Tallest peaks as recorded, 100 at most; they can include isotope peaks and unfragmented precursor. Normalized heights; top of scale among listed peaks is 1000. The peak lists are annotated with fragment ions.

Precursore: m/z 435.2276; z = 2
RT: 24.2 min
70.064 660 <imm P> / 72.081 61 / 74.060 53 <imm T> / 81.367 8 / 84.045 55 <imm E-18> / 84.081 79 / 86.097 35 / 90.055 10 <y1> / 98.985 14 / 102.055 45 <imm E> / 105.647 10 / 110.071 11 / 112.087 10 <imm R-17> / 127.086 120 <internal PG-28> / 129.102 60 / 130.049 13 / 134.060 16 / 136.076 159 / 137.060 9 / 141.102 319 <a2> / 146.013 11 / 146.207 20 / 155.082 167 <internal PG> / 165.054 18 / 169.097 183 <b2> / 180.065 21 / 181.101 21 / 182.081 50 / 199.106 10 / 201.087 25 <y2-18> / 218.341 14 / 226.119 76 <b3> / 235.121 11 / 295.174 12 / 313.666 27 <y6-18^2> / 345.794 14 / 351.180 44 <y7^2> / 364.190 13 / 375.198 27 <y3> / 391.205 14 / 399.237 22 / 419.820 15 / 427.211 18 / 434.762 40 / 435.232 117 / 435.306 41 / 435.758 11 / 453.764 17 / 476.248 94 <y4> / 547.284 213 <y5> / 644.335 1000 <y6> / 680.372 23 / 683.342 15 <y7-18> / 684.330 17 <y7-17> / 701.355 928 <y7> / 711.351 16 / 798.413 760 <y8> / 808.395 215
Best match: APGPATREA
Confidence: 0.99
Also possible: -
Formula: C36H60N12O13 | Error: +0.4 ppm | Cleavages seen: 7 of 8 | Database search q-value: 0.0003 | Protein match: Cyclin-A2 (CCNA2, P20248) | Residues: 6-14 | Taxon: Homo sapiens

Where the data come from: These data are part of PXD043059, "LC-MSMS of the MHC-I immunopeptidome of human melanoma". The specimen is from Homo sapiens. Conditions of this sample: extract: MHC class I immunoprecipitated peptides. The peptides went into the measurement without being digested by a protease. Instrument = orbitrap.